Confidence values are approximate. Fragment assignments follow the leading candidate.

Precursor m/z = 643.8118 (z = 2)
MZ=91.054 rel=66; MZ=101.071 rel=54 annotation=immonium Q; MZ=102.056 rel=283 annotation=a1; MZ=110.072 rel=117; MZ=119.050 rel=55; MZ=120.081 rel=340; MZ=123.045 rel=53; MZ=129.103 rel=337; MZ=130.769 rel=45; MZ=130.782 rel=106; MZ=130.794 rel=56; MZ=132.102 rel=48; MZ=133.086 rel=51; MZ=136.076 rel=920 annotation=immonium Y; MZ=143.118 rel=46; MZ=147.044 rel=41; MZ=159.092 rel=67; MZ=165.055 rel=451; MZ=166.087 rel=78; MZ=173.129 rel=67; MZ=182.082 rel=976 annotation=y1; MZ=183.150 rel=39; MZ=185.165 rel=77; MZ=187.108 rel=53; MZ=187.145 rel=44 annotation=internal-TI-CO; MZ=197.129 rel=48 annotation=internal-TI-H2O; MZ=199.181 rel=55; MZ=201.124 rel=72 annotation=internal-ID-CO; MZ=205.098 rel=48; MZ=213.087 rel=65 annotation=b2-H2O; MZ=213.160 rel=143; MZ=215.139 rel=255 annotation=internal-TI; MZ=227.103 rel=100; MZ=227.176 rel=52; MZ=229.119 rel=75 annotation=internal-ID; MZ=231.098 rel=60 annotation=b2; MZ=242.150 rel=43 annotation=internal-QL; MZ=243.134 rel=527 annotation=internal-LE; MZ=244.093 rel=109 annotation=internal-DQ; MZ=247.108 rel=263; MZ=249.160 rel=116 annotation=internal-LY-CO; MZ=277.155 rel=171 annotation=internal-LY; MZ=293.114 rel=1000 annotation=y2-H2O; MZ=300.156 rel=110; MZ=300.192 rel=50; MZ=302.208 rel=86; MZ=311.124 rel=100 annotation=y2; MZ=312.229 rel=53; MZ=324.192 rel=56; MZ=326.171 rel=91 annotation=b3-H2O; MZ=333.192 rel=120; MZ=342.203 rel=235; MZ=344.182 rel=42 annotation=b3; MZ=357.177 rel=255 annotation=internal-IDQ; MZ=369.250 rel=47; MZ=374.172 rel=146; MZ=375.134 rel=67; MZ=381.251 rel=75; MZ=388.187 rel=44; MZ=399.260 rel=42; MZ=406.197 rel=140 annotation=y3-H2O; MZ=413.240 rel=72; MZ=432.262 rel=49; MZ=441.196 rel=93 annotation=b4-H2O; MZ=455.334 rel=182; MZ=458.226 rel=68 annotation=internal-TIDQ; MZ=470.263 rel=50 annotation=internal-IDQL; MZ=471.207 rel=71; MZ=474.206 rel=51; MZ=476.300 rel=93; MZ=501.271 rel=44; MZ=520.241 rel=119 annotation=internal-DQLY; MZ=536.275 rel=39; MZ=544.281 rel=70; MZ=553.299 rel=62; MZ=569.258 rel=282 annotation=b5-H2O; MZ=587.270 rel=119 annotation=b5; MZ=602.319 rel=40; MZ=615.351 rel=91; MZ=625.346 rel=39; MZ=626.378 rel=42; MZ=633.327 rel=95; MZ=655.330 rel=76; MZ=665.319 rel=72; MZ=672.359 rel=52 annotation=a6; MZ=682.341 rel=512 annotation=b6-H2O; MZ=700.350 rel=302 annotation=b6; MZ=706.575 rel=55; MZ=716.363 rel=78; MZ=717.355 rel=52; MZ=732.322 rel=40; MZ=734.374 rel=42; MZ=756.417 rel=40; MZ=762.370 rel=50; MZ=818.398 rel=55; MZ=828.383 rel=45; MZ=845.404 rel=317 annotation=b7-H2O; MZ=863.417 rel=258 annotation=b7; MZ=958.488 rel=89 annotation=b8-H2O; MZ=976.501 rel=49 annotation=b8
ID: ETIDQLYLEY
Estimated confidence: 99%
PTMs: none
Theoretical neutral mass: 1285.6078 Da
Precursor error: +1.0 ppm
Share of listed intensity explained: 58%
Bond coverage: 7 of 9
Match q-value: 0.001
Source protein: Alpha-actinin-1 (ACTN1, P12814)
Position in protein: 505-514
Observed mass: 1285.609 Da

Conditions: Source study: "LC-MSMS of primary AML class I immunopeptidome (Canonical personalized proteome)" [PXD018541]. The biological source of the sample is Homo sapiens. About 98 million thawed leukemic blasts were snap-frozen. MHC class I peptides were immunopurified and analysed by label-free LC-MS/MS on a Q Exactive HF, mostly in two technical replicates per sample. Recorded for this sample: material: xenograft tumor from NSG mouse; clinical group: acute myeloid leukemia; extract: MHC class I peptides. Protease digestion: not performed. Mass spectrometer used: Q Exactive HF.